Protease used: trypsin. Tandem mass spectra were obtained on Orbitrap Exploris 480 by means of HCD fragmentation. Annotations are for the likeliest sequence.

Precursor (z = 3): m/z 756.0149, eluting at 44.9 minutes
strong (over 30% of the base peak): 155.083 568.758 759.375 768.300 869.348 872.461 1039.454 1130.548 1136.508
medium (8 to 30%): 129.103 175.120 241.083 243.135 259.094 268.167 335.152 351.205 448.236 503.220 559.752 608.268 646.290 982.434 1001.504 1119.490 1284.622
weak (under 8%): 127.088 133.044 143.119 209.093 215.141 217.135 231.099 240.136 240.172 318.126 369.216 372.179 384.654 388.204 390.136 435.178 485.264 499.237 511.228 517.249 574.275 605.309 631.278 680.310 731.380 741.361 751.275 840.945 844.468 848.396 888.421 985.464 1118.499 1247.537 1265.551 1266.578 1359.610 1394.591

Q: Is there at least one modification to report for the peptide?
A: Yes. Present: carbamidomethylation on C14, carbamidomethylation on C15 and carbamidomethylation on C17.

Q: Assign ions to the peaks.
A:
y1	175.120
y2	335.152
y3	448.236
y4	608.268
y5	768.300
y5 2+	384.654
y6	869.348
y6 2+	435.178
y7	982.434
y8	1039.454
y9	1136.508
y9 2+	568.758
y10	1265.551
y11	1394.591
b3	388.204
b4	517.249
b5	646.290
b6	759.375
b7	872.461
b8	1001.504
b9	1130.548
b11	1284.622
y2-NH3	318.126
y5-NH3	751.275
y8-H2O 2+	511.228
y9-H2O	1118.499
y9-NH3	1119.490
y9-H2O 2+	559.752
y10-H2O	1247.537
b2-NH3	240.136
b4-H2O	499.237
b6-H2O	741.361
a6	731.380
a7	844.468
internal PG-CO	127.088
internal PG	155.083
internal LT	215.141
internal EE-CO	231.099
internal EE-H2O	241.083
internal EL	243.135
internal EE	259.094
internal PGL	268.167
internal PGLT	369.216
internal EEL	372.179
internal MEE	390.136
internal EELI	485.264
internal MEEL	503.220
imm C(cam)	133.044

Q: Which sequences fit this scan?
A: KQMEELIEEPGLTC[+57.0215]C[+57.0215]IC[+57.0215]R (0.99)

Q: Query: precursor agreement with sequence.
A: By calculation the m/z is 756.0160, which means an error of -1.5 ppm.